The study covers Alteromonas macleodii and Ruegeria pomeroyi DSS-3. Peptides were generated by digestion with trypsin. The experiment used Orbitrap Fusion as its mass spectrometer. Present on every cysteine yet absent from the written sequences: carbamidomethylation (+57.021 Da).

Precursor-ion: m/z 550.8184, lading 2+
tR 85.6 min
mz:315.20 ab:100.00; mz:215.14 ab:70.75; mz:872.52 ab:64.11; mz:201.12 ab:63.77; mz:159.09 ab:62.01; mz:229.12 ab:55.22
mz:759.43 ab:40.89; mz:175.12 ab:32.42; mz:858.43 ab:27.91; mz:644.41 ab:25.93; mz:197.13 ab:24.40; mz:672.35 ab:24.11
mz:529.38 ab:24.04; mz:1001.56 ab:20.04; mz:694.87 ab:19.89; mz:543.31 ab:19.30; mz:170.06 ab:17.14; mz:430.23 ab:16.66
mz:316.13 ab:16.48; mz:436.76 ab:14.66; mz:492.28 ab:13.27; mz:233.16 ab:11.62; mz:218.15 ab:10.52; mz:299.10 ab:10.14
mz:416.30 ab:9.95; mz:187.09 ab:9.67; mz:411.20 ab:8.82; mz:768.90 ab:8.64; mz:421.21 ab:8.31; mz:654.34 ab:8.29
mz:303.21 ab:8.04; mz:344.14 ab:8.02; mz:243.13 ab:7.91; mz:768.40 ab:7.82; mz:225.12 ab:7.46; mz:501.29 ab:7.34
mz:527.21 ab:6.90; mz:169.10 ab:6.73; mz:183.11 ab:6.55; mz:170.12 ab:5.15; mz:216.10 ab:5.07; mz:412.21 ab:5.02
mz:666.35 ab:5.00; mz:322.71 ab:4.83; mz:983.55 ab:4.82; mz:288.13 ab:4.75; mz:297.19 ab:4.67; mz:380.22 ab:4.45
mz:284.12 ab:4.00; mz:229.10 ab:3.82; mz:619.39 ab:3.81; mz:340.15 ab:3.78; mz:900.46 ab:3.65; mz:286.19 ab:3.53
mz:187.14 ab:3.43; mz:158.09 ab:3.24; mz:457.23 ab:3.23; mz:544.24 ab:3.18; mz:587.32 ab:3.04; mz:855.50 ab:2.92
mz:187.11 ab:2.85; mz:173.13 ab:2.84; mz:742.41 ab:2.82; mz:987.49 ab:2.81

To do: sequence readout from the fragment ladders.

The neutral mass calculated from the precursor m/z 550.8184 and charge 2+ is 1099.622 Da.

y series, read from the C-terminus, starting from water plus a proton (19.018):
y1 175.12: +156.10 = R
y2 303.21: +128.09 = K
y3 416.30: +113.09 = L/I
y4 529.38: +113.08 = L/I
y5 644.41: +115.03 = D
y6 759.43: +115.02 = D
y7 872.52: +113.09 = L/I
y8 1001.56: +129.04 = E
Final y -> MH+: 99.07 = V

b ladder from the N-terminus, baseline proton = 1.007:
b2 229.12: +228.11 = maybe D + L/I, or E + V, or M + P; order not shown
b4 457.23: +228.11 = maybe D + L/I, or E + V, or M + P; order not shown

The peptide that matches is VELDDLLKR, with a calculated mass of 1099.624 Da. The ladders do not distinguish L from I.

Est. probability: 99%
Labelled peaks:
y1-NH3+ 158.09
y1+ 175.12
a2+ 201.12
b2+ 229.12
y2-NH3+ 286.19
y2+ 303.21
y5++ 322.71
int. LDD 344.14
y6++ 380.22
y3+ 416.30
y7++ 436.76
b4+ 457.23
y8-H2O++ 492.28
y8++ 501.29
y4+ 529.38
y5+ 644.41
y6-NH3+ 742.41
y6+ 759.43
y7-NH3+ 855.50
y7+ 872.52
y8-H2O+ 983.55
y8+ 1001.56
Further peaks fit a co-eluting peptide: EIWEIDPAK (2+), giving y2+ 218.15, b2+ 243.13, y3+ 315.20, y4+ 430.23, y5+ 543.31, y6+ 672.35, y7+ 858.43